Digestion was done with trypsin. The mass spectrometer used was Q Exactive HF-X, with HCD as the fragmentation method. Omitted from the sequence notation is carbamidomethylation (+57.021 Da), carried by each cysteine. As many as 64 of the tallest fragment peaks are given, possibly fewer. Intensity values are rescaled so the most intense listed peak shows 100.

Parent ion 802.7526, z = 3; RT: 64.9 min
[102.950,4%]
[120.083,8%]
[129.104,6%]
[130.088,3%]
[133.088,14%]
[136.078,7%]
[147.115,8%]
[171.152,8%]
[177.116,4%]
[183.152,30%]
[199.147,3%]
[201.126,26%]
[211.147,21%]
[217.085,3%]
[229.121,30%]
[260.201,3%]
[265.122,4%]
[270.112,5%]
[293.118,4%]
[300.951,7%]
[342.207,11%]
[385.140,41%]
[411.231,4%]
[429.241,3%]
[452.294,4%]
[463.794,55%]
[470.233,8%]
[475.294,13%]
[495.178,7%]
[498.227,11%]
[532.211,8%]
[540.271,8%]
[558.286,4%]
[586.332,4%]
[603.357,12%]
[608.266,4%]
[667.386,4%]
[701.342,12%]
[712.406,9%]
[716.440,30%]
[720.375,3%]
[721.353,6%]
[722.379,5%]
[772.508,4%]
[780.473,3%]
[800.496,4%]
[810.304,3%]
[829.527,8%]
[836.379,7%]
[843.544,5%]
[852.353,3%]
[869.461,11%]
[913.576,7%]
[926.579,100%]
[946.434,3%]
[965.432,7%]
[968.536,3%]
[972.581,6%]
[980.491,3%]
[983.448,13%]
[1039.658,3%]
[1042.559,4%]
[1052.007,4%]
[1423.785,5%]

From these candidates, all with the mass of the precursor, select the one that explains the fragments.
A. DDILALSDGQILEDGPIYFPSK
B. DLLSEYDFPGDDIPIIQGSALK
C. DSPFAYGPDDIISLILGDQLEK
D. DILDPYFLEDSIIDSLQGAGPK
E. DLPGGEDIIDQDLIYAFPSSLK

Pick B, DLLSEYDFPGDDIPIIQGSALK. b and y ions matched in the spectrum: 1 for A, 17 for B, 1 for C, 4 for D and 3 for E.

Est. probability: 99%
Explained peaks: 120.083 -> immonium F, 129.104 -> y1-H2O, 130.088 -> y1-NH3, 136.078 -> immonium Y, 147.115 -> y1, 183.152 -> internal-IP-CO, 201.126 -> a2, 211.147 -> internal-IP, 217.085 -> internal-SE, 229.121 -> b2, 260.201 -> y2, 265.122 -> internal-EY-CO, 270.112 -> internal-PGD, 293.118 -> internal-EY, 342.207 -> b3, 385.140 -> internal-PGDD, 411.231 -> b4-H2O, 429.241 -> b4, 452.294 -> internal-PIIQ, 463.794 -> y9²⁺, 475.294 -> y5, 495.178 -> internal-SEYD, 498.227 -> internal-PGDDI, 540.271 -> b5-H2O, 558.286 -> b5, 586.332 -> y6-NH3, 603.357 -> y6, 712.406 -> y14²⁺, 716.440 -> y7, 721.353 -> b6, 829.527 -> y8, 836.379 -> b7, 926.579 -> y9, 965.432 -> b8-H2O, 983.448 -> b8, 1039.658 -> y10